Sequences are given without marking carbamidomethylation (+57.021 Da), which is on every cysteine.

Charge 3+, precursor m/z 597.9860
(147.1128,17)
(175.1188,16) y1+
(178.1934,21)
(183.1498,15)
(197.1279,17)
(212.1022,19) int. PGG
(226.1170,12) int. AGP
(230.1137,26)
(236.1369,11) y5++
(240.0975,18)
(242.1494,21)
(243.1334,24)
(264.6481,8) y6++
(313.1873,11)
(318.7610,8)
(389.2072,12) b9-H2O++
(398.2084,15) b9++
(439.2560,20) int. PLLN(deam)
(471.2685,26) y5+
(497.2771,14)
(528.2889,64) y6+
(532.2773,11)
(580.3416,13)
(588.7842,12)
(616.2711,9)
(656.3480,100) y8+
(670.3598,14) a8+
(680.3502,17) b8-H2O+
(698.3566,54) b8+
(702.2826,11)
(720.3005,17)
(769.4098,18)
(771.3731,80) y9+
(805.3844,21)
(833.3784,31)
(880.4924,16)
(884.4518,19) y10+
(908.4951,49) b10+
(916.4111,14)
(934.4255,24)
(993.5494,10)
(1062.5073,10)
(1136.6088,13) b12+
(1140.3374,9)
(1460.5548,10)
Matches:
1) TARPGGGTPLLN(deam)GAGPGAAR: 90%
Modified residues: deamidation on N12
Calculated mass: 1790.9387 Da
Explained intensity: 56%
Bonds covered: 8 of 19
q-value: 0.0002
Order not shown by the fragments: T1-T8, G13-A14, P16-A19

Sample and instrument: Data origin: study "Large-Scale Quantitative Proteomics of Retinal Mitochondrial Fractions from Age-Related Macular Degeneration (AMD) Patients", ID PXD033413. Organism(s): Homo sapiens. Recorded for this sample: material: retinal pigment epithelium, organelle-enriched fraction; clinical group: early AMD (Minnesota Grading System stage 2). The proteins had been digested by trypsin. The spectra were recorded on Orbitrap Fusion Lumos.